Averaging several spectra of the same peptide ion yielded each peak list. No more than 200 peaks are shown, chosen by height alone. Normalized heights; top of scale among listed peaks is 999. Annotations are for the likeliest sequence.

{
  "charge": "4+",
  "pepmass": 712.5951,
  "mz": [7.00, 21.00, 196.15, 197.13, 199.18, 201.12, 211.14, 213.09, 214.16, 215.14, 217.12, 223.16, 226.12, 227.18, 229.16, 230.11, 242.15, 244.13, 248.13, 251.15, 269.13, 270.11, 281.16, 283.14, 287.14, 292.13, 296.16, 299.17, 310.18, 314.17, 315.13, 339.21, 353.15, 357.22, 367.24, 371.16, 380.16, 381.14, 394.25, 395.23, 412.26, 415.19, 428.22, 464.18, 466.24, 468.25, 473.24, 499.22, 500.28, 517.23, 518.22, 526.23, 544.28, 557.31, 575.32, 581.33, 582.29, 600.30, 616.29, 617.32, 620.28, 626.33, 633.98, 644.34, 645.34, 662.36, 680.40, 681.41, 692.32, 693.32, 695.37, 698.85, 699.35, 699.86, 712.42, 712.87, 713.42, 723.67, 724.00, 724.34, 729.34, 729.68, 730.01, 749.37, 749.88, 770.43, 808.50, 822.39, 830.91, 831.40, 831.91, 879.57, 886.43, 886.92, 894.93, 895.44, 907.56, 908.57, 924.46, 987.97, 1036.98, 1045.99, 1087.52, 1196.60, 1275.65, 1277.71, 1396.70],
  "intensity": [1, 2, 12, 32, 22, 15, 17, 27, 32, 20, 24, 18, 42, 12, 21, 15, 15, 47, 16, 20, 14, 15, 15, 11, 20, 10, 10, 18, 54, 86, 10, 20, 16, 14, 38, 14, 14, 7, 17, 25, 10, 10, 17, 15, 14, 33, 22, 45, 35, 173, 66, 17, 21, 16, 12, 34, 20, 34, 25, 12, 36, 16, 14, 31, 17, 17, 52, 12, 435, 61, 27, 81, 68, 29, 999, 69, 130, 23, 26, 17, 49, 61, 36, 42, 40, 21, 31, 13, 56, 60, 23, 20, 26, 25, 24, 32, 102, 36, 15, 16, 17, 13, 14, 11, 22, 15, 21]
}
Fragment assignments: 698.85 = y11(2+), 699.35 = y11(2+) M+1, 729.68 = y18(3+) M+1, 831.40 = y13(2+) M+1, 830.91 = y13(2+), 310.18 = y2, 729.34 = y18(3+), 749.37 = y12(2+), 749.88 = y12(2+) M+1, 730.01 = y18(3+) M+2, 214.16 = a2, 895.44 = y14(2+) M+1, 644.34 = b6-H2O, 699.86 = y11(2+) M+2, 886.43 = y14-NH3(2+), 395.23 = b4-NH3, 886.92 = y14-NH3(2+) M+1, 894.93 = y14(2+), 831.91 = y13(2+) M+2, 473.24 = y3, 544.28 = y4, 1396.70 = y11, 299.17 = b3, 662.36 = b6, 428.22 = internal EQVA, 394.25 = b4-H2O, 645.34 = b6-H2O M+1, 526.23 = internal PN(deam)GQQ, 557.31 = b5-H2O, 242.15 = b2, 270.11 = internal PN(deam)G, 281.16 = b3-H2O, 466.24 = y11(3+), 822.39 = y13-NH3(2+), 575.32 = b5, 412.26 = b4
Assignment: QIGIYSPN(deam)GQQYTPQDREQVAYYK (confidence 99%)
PTMs: deamidation on N8; Elemental formula: C127H187N33O42; Calculated monoisotopic mass: 2846.3511 Da; Source protein: Pyruvate dehydrogenase E1 component (aceE, P0AFG8); Residues: 535-558; Species: Escherichia coli; Stretches of unproven order: Q1-I2, P7-Q10, P14-V20, Y23-K24

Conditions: Origin (species): Escherichia coli. Spectra were acquired by HCD fragmentation.